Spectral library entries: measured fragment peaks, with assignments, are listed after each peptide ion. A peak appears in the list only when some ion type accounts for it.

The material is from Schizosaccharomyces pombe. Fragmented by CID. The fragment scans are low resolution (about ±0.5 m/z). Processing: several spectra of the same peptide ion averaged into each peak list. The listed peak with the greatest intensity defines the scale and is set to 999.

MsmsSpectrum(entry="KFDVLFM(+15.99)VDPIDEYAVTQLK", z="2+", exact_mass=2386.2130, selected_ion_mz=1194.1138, peaks=[(489.3, 111, "y4+"), (575.4, 61, "a5+"), (603.4, 89, "b5+"), (822.5, 79, "y7+"), (951.6, 187, "y8+"), (952.6, 117, "y8+ M+1"), (996.5, 118, "b8+"), (997.5, 78, "b8+ M+1"), (1047.6, 212, "y18-H2O++"), (1066.7, 91, "y9+"), (1094.5, 112, "b9-NH3+"), (1111.5, 548, "b9+"), (1112.5, 364, "b9+ M+1"), (1259.7, 67, "y11-NH3+"), (1276.6, 999, "y11+"), (1277.7, 751, "y11+ M+1"), (1373.6, 66, "y12-H2O+"), (1391.7, 411, "y12+"), (1392.8, 280, "y12+ M+1"), (1436.7, 133, "b12+"), (1437.7, 100, "b12+ M+1"), (1490.9, 198, "y13+"), (1491.9, 178, "y13+ M+1"), (1637.8, 101, "y14+"), (1638.9, 77, "y14+ M+1"), (1784.8, 129, "y15+"), (1785.9, 104, "y15+ M+1"), (1897.9, 63, "y16+"), (1898.9, 133, "b16+"), (1900.0, 127, "b16+ M+1")])
Certainty: almost certain